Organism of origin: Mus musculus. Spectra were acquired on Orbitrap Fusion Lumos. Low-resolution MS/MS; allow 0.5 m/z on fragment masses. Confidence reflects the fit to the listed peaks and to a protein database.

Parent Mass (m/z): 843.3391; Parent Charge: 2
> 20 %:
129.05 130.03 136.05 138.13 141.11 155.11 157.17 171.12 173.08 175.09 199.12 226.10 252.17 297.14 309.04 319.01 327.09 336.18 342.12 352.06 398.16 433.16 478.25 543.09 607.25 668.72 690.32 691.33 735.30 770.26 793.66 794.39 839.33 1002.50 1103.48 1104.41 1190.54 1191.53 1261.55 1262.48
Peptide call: TPQASTYS[+79.9663]YETSDR [very likely, 95%]
Formula: C67H101N18O31P
Calculated mass: 1684.6618 Da
Precursor error: +1.1 ppm
Share of listed intensity explained: 56%
Protein match: Microtubule-associated protein 1B (Map1b, P14873)
Taxon: Mus musculus
Order taken from the database: T1-P2, S5-S8, T11-D13
Peak identities:
y(1) +R: 175.09
y(4) +TSD: 478.25
y(5) +E: 607.25
y(6) +Y: 770.26
b(2) +TP: 199.12
b(3) +Q: 327.09
b(4) +A: 398.16
y(1)-H2O: 157.17
y(7)-H3PO4: 839.33
y(9)-H3PO4: 1103.48
y(10)-H3PO4: 1190.54
y(11)-H3PO4: 1261.55
y(12)-H2O²⁺: 735.30
b(3)-H2O: 309.04
a(2): 171.12
p-H3PO4²⁺: 794.39
imm(Y): 136.05
y(9)-H3PO4+i: 1104.41
y(10)-H3PO4+i: 1191.53
y(11)-H3PO4+i: 1262.48